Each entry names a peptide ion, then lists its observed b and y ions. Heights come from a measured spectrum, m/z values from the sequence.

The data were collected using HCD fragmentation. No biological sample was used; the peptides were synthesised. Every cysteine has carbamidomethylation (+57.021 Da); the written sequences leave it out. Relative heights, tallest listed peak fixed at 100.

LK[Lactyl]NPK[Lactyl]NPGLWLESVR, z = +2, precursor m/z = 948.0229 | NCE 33
175.1190(18%) "y1"
314.2074(36%) "b2"
361.2194(13%) "y3"
428.2504(26%) "b3"
490.2620(8%) "y4"
528.7955(2%) "y9²⁺"
603.3461(7%) "y5"
725.4192(4%) "b5"
734.4014(13%) "y12²⁺"
789.4254(15%) "y6"
839.4622(4%) "b6"
891.4809(1%) "y14²⁺"
902.5094(4%) "y7"
959.5309(7%) "y8"
993.5364(2%) "b8"
1056.5836(100%) "y9"
1170.6266(43%) "y10"
1370.7427(6%) "y11"
1467.7954(71%) "y12"
1581.8384(27%) "y13"

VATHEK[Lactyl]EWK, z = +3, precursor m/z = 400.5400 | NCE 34
147.1128(100%) "y1"
167.0997(4%) "y2²⁺"
171.1128(29%) "b2"
333.1921(87%) "y2"
409.2194(6%) "b4"
462.2347(8%) "y3"
464.7298(98%) "y6²⁺"
515.2536(28%) "y7²⁺"
550.7722(15%) "y8²⁺"
662.3508(49%) "y4"
791.3934(87%) "y5"
928.4523(35%) "y6"

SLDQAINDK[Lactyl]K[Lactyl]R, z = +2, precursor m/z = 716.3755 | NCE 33
175.1190(28%) "y1"
201.1234(31%) "b2"
316.1503(15%) "b3"
375.2350(8%) "y2"
402.7141(2%) "y5²⁺"
444.2089(5%) "b4"
515.2460(15%) "b5"
575.3511(24%) "y3"
690.3781(22%) "y4"
804.4210(100%) "y5"
917.5051(80%) "y6"
988.5422(64%) "y7"
1116.6007(14%) "y8"
1231.6277(31%) "y9"

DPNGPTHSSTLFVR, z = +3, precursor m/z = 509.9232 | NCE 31
175.1190(78%) "y1"
213.0870(46%) "b2"
267.6736(7%) "y4²⁺"
274.1874(39%) "y2"
327.1299(11%) "b3"
360.1590(8%) "b7²⁺"
384.1514(8%) "b4"
403.6750(4%) "b8²⁺"
405.2294(1%) "y7²⁺"
421.2558(96%) "y3"
447.1910(2%) "b9²⁺"
473.7589(57%) "y8²⁺"
497.7149(1%) "b10²⁺"
524.2827(13%) "y9²⁺"
534.3398(51%) "y4"
554.2569(6%) "b11²⁺"
572.8091(33%) "y10²⁺"
582.2518(6%) "b6"
601.3198(94%) "y11²⁺"
627.7911(1%) "b12²⁺"
635.3875(38%) "y5"
658.3413(84%) "y12²⁺"
706.8677(4%) "y13²⁺"
719.3107(2%) "b7"
722.4196(51%) "y6"
806.3428(1%) "b8"
809.4516(100%) "y7"
946.5105(17%) "y8"
994.4225(1%) "b10"
1047.5582(9%) "y9"
1107.5065(1%) "b11"
1144.6110(2%) "y10"

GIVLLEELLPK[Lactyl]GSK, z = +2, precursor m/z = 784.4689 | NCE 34
147.1128(3%) "y1"
171.1128(17%) "b2"
234.1448(1%) "y2"
270.1812(44%) "b3"
291.1663(9%) "y3"
383.2653(15%) "b4"
491.2824(7%) "y4"
496.3493(3%) "b5"
588.3351(100%) "y5"
625.3920(2%) "b6"
701.4192(25%) "y6"
711.4161(1%) "b13²⁺"
754.4345(7%) "b7"
814.5033(11%) "y7"
867.5186(3%) "b8"
943.5459(13%) "y8"
1072.5885(24%) "y9"
1185.6725(18%) "y10"
1298.7566(6%) "y11"
1397.8250(1%) "y12"

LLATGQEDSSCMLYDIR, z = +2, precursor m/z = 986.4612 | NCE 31
175.1190(38%) "y1"
227.1754(56%) "b2"
288.2030(100%) "y2"
298.2125(21%) "b3"
399.2602(5%) "b4"
403.2299(25%) "y3"
456.2816(1%) "b5"
566.2933(32%) "y4"
584.3402(1%) "b6"
630.2734(4%) "y10²⁺"
679.3774(17%) "y5"
694.7947(1%) "y11²⁺"
810.4178(11%) "y6"
837.8585(5%) "y14²⁺"
915.4418(2%) "b9"
970.4485(30%) "y7"
1002.4738(2%) "b10"
1057.4805(14%) "y8"
1144.5126(26%) "y9"
1259.5394(29%) "y10"
1293.5449(3%) "b12"
1388.5820(27%) "y11"
1516.6406(3%) "y12"
1573.6621(13%) "y13"
1674.7098(9%) "y14"
1745.7469(4%) "y15"
1797.8033(1%) "b16"

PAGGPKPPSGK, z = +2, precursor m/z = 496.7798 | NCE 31
147.1128(26%) "y1"
169.0972(65%) "b2"
204.1343(38%) "y2"
226.1186(66%) "b3"
243.1396(30%) "y5²⁺"
291.1663(7%) "y3"
303.1739(66%) "b7²⁺"
355.7134(3%) "y7²⁺"
380.1928(7%) "b5"
388.2191(6%) "y4"
395.2163(32%) "b9²⁺"
412.7349(37%) "y9²⁺"
423.7271(8%) "b10²⁺"
448.2534(24%) "y10²⁺"
485.2718(100%) "y5"
508.2878(8%) "b6"
613.3668(2%) "y6"
702.3933(4%) "b8"
710.4196(20%) "y7"
767.4410(18%) "y8"
789.4254(8%) "b9"
824.4625(61%) "y9"
846.4468(15%) "b10"
895.4996(39%) "y10"